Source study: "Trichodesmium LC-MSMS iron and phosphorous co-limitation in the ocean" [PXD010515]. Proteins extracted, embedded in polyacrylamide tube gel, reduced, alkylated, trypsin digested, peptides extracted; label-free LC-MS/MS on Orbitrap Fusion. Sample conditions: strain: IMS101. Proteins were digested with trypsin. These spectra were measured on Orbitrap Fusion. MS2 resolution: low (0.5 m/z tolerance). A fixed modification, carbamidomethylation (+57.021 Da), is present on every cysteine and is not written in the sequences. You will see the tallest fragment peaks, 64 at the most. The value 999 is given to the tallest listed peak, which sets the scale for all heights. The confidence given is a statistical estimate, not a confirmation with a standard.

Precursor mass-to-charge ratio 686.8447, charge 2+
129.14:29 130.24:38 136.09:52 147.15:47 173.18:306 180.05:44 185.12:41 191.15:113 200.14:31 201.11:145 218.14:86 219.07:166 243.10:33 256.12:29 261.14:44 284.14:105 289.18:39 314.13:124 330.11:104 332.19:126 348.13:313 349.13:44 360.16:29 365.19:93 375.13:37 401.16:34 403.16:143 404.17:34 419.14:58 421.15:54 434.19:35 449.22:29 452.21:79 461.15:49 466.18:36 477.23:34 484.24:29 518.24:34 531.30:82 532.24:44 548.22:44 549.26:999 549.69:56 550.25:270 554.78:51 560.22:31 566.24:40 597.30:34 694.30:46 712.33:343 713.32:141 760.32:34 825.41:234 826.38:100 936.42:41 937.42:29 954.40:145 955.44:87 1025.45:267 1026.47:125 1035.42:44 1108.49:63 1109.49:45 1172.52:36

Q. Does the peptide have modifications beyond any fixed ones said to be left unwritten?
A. The answer is yes: oxidation on M3.

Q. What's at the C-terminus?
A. Lysine, K.

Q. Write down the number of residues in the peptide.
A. Its length is 12 residues.

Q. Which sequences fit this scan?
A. {"SLM[+15.9949]AELYPSFAK": "high, 99%"}

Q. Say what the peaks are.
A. y1-H2O = 129.14, imm(Y) = 136.09, y1 = 147.15, a2 = 173.18, y2-H2O = 200.14, b2 = 201.11, y2 = 218.14, b3-H2O = 330.11, b3 = 348.13, y3 = 365.19, b4-H2O = 401.16, b4 = 419.14, y4-H2O = 434.19, y4 = 452.21, y5-H2O = 531.30, b5 = 548.22, y5 = 549.26, y6-H2O = 694.30, y6 = 712.33, y6 iso1 = 713.32, y7 = 825.41, y7 iso1 = 826.38, y8-H2O = 936.42, y8 = 954.40, y8 iso1 = 955.44, y9 = 1025.45, y9 iso1 = 1026.47, y10 = 1172.52

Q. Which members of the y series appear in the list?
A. y1, y2, y3, y4, y5, y6, y7, y8, y9 and y10.

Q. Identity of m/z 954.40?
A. Ion: y8. m/z: 954.40. Corresponds to the last 8 residues (ELYPSFAK), charge 1+.

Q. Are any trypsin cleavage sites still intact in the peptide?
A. No.

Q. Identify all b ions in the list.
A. b2, b3, b4 and b5.